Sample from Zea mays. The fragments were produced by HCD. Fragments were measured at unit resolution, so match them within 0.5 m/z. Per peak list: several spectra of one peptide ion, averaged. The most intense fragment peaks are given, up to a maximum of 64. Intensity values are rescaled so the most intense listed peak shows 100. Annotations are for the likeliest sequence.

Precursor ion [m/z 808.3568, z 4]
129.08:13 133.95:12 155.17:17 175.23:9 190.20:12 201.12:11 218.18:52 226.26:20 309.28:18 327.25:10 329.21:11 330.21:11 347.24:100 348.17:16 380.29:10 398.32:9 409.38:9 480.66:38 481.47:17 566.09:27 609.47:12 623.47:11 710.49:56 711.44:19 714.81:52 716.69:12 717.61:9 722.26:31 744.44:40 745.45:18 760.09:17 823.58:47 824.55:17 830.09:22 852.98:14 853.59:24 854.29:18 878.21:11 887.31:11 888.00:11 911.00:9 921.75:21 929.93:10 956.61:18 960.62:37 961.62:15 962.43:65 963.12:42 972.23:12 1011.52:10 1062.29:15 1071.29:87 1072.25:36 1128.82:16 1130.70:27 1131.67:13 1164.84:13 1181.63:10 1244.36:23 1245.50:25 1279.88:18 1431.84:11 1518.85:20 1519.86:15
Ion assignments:
347.24	b3
1071.29	y18++
962.43	y26+++
710.49	y6
714.81	y18+++
218.18	b2
823.58	y7
963.12	y16-H2O++
744.44	b8
960.62	y8
566.09	y10++
1130.70	y10
1244.36	y21++
830.09	y21+++
921.75	y15++
1518.85	y13
711.44	y6 13C
1279.88	y22++
745.45	b8 13C
760.09	y13++
824.55	y7 13C
1128.82	y19++
961.62	y8 13C
1519.86	y13 13C
1062.29	y18-H2O++
852.98	y14++
1131.67	y10 13C
972.23	y16++
716.69	y12++
609.47	y5
190.20	a2
887.31	y23+++
1431.84	y12
329.21	b3-H2O
623.47	y11++
929.93	y25+++
911.00	y24+++
409.38	y3
175.23	y1
Possible identities: {"C(+57.02)GEPGATAC(+57.02)ADPTTHWSWDGIHLTEAAYR": "99%"}
Modified residues: carbamidomethylation on C1 and carbamidomethylation on C9; Theoretical neutral mass: 3229.3982 Da; Backbone bonds with an ion: 22 of 28; Order not shown by the fragments: C1-G2, C9-A10, P12-T13, G20-I21, E25-A26, A27-Y28